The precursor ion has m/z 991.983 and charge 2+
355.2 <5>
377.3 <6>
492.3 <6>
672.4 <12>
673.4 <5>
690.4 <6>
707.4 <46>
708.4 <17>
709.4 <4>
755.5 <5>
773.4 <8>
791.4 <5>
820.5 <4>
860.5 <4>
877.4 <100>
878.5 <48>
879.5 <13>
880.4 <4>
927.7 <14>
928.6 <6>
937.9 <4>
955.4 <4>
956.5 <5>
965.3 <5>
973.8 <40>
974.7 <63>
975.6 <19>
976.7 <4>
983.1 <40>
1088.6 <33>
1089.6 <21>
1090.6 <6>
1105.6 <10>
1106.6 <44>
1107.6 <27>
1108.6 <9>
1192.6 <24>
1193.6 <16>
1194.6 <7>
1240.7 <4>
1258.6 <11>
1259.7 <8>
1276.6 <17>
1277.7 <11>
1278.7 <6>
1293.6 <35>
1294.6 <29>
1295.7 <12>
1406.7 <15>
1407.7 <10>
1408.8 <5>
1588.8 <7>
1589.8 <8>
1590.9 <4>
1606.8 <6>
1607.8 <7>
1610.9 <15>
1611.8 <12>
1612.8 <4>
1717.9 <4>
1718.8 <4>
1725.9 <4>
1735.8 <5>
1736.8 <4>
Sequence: EKDGFITSIDGISQDETK
Confidence: 0.99
Molecular formula: C84H135N21O34; Monoisotopic mass: 1981.9480 Da; Explained intensity: 66%; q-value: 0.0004; Residues whose order the peaks leave open: G4-F5, I9-D10, S13-Q14, T17-K18
Annotation:
- 355.2: b3-H2O+
- 377.3: y3+
- 492.3: y4+
- 672.4: b6-H2O+
- 707.4: y6+
- 708.4: y6+ M+1
- 773.4: b7-H2O+
- 791.4: b7+
- 820.5: y7+
- 877.4: y8+
- 927.7: y17++
- 983.1: precursor-H2O++
- 1088.6: b10-H2O+ or y10-NH3+
- 1105.6: y10+
- 1106.6: b10+
- 1107.6: b10+ M+1
- 1192.6: y11+
- 1193.6: y11+ M+1
- 1258.6: b12-H2O+
- 1276.6: b12+
- 1277.7: b12+ M+1
- 1293.6: y12+
- 1294.6: y12+ M+1
- 1406.7: y13+
- 1407.7: y13+ M+1
- 1588.8: b15-H2O+
- 1589.8: b15-NH3+
- 1590.9: b15-NH3+ M+1
- 1606.8: b15+
- 1607.8: b15+ M+1
- 1610.9: y15+
- 1611.8: y15+ M+1
- 1717.9: b16-H2O+
- 1725.9: y16+
- 1735.8: b16+
- 1736.8: b16+ M+1

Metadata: Species in the dataset: Streptococcus agalactiae FSL S3-026 and Streptococcus dysgalactiae subsp. equisimilis SK1249. The proteins had been digested by trypsin. Expect fragment mass errors of up to 0.5 m/z.